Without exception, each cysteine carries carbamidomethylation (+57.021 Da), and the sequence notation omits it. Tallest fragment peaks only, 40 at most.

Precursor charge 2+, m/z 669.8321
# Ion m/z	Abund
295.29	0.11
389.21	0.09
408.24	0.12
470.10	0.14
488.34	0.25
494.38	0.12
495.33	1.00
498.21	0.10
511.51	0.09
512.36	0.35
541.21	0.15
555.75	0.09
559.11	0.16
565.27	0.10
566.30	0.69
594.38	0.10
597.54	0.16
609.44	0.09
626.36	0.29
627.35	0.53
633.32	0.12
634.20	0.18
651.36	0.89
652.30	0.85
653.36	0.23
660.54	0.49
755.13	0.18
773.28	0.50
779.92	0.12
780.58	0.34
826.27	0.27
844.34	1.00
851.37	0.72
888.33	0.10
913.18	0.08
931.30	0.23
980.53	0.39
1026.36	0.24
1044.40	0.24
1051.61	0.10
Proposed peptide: ATDAEADVASLNR[+6.0201]
How sure: almost certain
Modifications: a heavy SILAC label on R13
Elemental formula: C47[13C]6H89N17O23
Monoisotopic mass: 1337.6519 Da
Error: -1.6 ppm
Explained intensity: 61%
Backbone bonds with an ion: 9 of 12
Residues whose order the peaks leave open: T2-D3, D7-V8, N12-R13
Assigned peaks:
y2 295.29
y3 408.24
b5-H2O 470.10
b5 488.34
y4 495.33
b6-H2O 541.21
b6 559.11
y5 566.30
y12++ 634.20
parent-H2O++ 660.54
b8 773.28
y7 780.58
b9-H2O 826.27
b9 844.34
y8 851.37
b10 931.30
y9 980.53
b11-H2O 1026.36
b11 1044.40
y10 1051.61

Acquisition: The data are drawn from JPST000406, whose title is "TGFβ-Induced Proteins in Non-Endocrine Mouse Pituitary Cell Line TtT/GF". The sample under study is from Mus musculus. Recorded for this sample: strain: TtT/GF; material: cultured cells; silac mix: vehicle (light) and TGFβ (heavy); fraction: fraction 1. Enzymatic digestion was performed using trypsin. MS/MS acquired on LTQ Orbitrap. MS2 resolution: low (0.5 m/z tolerance).